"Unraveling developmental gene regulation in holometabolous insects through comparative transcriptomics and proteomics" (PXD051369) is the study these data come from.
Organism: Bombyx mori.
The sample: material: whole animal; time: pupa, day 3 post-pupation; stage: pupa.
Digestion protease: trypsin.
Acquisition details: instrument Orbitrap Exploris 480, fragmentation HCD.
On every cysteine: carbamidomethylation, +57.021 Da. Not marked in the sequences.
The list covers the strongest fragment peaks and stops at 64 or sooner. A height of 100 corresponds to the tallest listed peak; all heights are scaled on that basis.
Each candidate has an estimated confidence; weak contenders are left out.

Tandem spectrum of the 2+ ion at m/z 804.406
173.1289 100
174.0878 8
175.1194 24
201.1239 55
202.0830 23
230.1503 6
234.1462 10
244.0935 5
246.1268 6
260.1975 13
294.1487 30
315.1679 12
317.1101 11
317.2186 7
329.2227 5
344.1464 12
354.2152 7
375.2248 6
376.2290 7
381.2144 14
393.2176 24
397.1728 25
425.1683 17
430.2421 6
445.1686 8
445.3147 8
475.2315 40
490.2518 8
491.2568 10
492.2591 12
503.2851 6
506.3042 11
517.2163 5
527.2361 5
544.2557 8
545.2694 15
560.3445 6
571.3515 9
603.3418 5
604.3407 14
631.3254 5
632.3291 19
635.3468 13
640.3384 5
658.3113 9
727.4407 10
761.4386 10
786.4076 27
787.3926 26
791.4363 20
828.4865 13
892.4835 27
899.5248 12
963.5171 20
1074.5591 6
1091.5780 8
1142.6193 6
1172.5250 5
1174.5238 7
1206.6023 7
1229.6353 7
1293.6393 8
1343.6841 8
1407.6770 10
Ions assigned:
173.1289 → a2
174.0878 → NS-CO internal
201.1239 → b2
202.0830 → NS internal
230.1503 → y2-CH4SO
244.0935 → DQ internal
294.1487 → y2
315.1679 → b3
317.1101 → NSD internal
393.2176 → y3
445.1686 → NSDQ internal
506.3042 → y4
635.3468 → y5
727.4407 → y7-CH4SO
791.4363 → y7
828.4865 → y8-CH4SO
892.4835 → y8
899.5248 → y9-CH4SO
963.5171 → y9
1074.5591 → y10-NH3
1091.5780 → y10
1206.6023 → y11
1229.6353 → y12-CH4SO
1293.6393 → y12
1343.6841 → y13-CH4SO
1407.6770 → y13
Suggested sequence: TVNSDQATGVEIVM(ox)K
Probability: 99%
Elemental formula: C66H114N18O26S
Theoretical neutral mass: 1606.7872 Da
Cleavages seen: 11 of 14
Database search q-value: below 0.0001
Organism: Bombyx mori
Precursor neutral mass: 1606.797 Da
Stretches of unproven order: T1-V2, G9-V10, M14-K15